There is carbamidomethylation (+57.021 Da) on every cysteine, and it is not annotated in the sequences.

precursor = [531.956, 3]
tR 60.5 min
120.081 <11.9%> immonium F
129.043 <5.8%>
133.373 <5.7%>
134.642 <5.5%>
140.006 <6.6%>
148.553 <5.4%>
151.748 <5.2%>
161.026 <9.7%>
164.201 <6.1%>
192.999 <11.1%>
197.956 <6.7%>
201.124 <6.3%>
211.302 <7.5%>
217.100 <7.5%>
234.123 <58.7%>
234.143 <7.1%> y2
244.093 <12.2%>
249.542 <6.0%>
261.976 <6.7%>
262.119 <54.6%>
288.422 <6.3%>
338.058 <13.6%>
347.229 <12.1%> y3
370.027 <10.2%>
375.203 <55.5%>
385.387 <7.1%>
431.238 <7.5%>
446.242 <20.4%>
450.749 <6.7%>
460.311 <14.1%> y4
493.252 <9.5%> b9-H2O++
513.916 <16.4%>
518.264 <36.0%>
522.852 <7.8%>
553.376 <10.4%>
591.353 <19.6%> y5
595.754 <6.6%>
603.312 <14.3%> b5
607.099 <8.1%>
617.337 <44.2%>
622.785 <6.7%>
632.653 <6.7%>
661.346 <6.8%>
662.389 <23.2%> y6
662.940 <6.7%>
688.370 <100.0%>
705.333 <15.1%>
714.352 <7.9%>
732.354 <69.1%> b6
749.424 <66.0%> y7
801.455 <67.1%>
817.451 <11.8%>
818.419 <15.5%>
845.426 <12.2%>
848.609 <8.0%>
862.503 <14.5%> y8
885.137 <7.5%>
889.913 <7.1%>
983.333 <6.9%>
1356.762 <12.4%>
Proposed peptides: {"KFTPEEISAMILSK": 0.99}
Elemental formula: C72H120N16O22S
Bond coverage: 8 of 13
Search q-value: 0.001
Taxon: Schizosaccharomyces pombe
Residues the ladder does not order: K1-E5, S13-K14

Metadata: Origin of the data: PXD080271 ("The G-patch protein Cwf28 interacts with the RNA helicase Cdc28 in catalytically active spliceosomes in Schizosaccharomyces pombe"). The sample was obtained from Schizosaccharomyces pombe. The study asks which proteins associate with the essential fission yeast G-patch protein Cwf28, to place it within the spliceosome. Native Cwf28-containing complexes were isolated by tandem affinity purification from a TAP-tagged strain and identified by LC-MS/MS. Two biological replicates were each measured in technical duplicate, with no control pulldown. The sample: strain: h- cwf28-TAP::KanMX4; genotype: Cwf28 C-terminally TAP-tagged; material: tandem affinity purification eluate from cells; treatment: bait: Cwf28-TAP; medium: YE + 5S, 32 °C; extract: tandem affinity purification, tryptic digest. Digestion was done with trypsin. Instrument: LTQ Orbitrap Elite; fragmentation: HCD.